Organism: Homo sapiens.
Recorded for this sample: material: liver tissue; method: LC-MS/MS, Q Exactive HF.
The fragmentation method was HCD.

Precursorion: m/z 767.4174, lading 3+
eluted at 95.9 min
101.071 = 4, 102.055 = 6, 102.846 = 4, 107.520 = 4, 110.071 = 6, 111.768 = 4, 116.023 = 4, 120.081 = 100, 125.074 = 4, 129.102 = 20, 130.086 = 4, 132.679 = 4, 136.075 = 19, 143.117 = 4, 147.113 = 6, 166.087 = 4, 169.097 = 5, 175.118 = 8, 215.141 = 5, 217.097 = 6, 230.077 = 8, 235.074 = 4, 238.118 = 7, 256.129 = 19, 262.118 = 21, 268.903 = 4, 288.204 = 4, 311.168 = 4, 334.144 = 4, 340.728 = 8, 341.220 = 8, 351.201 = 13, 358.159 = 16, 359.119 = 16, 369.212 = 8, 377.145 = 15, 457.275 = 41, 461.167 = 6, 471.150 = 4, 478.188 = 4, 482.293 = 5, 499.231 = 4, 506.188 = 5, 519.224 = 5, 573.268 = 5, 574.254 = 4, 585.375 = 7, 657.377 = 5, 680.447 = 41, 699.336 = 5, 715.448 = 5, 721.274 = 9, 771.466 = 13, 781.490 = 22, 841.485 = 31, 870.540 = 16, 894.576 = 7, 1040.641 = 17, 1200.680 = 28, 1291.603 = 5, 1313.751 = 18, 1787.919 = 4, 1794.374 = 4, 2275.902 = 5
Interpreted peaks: y1 = 147.11, y4 = 457.28, y5 = 585.38, y7 = 771.47, y8 = 870.54, y10 = 1040.64, y11 = 1200.68, y12 = 1313.75, y12²⁺ = 657.38, y16²⁺ = 841.49, b2 = 262.12, b3 = 377.15, b4 = 506.19, y1-H2O = 129.10, y1-NH3 = 130.09, a4 = 478.19, internal PA = 169.10, internal ND = 230.08, internal PAS-H2O = 238.12, internal PAS = 256.13, internal DEL = 358.16, internal NDE = 359.12, internal LPAS = 369.21, internal PASIL = 482.29, imm(E) = 102.06, imm(F) = 120.08
First choice: FNDELPASILC[Carbamidomethyl]GIVSVKPNVK, almost certain
Bonds covered: 12 of 20